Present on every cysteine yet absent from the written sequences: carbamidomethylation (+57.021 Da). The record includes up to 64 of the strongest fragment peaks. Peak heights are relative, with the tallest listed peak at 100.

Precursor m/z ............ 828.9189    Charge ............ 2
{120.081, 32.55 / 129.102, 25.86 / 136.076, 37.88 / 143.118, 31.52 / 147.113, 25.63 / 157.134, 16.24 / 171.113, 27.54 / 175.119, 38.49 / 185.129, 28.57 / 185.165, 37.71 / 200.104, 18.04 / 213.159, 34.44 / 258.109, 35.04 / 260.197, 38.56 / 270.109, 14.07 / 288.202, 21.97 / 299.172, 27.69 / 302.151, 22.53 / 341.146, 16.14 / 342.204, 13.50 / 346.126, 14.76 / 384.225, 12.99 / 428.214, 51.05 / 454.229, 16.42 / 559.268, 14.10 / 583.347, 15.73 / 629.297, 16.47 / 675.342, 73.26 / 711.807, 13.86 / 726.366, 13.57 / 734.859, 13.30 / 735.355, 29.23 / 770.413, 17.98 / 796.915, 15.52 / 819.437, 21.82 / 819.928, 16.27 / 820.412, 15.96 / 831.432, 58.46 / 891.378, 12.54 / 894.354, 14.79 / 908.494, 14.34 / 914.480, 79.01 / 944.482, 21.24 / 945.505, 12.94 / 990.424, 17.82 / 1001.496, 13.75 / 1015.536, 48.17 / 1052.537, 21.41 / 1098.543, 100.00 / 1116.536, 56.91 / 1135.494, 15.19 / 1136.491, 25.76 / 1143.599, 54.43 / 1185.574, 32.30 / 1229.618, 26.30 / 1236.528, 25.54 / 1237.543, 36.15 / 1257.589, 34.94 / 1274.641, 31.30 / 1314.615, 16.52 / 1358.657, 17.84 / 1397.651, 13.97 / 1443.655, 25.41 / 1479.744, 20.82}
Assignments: 147.11 -> y1 +K, 260.20 -> y2 +L, 1116.54 -> y10, 1229.62 -> y11 +I, 1358.66 -> y12 +E, 171.11 -> b2 +AV, 299.17 -> b3 +Q, 428.21 -> b4 +E, 129.10 -> y1-H2O, 1052.54 -> y10-CH4SO, 734.86 -> y13-H2O^2+, 735.36 -> y13-NH3^2+, 143.12 -> a2, 796.92 -> precursor-CH4SO^2+, 342.20 -> int LDL
Possible peptides:
#1 AVQEITADM(+15.99)HGLDLK: strong, 90%
Precursor mass error: +2.6 ppm; Intensity explained: 24%; Cleavages seen: 6 of 14; Precursor neutral mass: 1655.823 Da; Order not fixed by the main ion series: A1-V2, T6-D13

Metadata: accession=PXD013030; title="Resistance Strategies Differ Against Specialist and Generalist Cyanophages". The sample: organism: Synechococcus; treatment: cyanophage infection. The peptides result from digestion with trypsin. Fragmentation was carried out by HCD, with Q Exactive as the instrument.